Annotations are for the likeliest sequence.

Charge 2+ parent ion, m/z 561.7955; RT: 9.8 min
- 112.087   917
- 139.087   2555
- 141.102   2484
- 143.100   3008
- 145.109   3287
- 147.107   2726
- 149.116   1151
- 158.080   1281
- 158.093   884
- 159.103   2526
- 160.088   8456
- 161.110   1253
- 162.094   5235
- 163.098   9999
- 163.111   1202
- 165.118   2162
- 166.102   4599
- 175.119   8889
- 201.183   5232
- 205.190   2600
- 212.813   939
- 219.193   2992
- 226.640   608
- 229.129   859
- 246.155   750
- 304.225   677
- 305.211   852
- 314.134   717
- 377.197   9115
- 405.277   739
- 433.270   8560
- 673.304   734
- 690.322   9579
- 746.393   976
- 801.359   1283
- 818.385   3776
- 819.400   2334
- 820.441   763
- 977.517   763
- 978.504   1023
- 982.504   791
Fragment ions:
175.119 → y(1)+
246.155 → y(2)+
377.197 → y(3)+
690.322 → y(6)+
433.270 → b(1)+
746.393 → b(4)+
158.093 → y(1)-NH3+
229.129 → y(2)-NH3+
673.304 → y(6)-NH3+
405.277 → a(1)+
314.134 → int. PTD
112.087 → immonium R-NH3
305.211 → whole tag
Candidates, best first:
1) [iTRAQ8plex]-QPTDMAR	high
Formula: C39[13C]7H79N14[15N]O15S; Cleavages seen: 4 of 6; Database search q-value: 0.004; Order taken from the database: P2-D4

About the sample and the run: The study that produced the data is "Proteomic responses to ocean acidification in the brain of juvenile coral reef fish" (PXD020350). The sample was obtained from Acanthochromis polyacanthus. Sample conditions: material: whole brain; time: juvenile, 5 weeks old; extract: protein, tryptic peptides, SCX fractionated; mixed channels: control and elevated CO2 (short-term, long-term, inter-generational) for sensitive and tolerant parental phenotypes. Proteins were subjected to digestion with trypsin. Analysis was carried out on Q Exactive HF.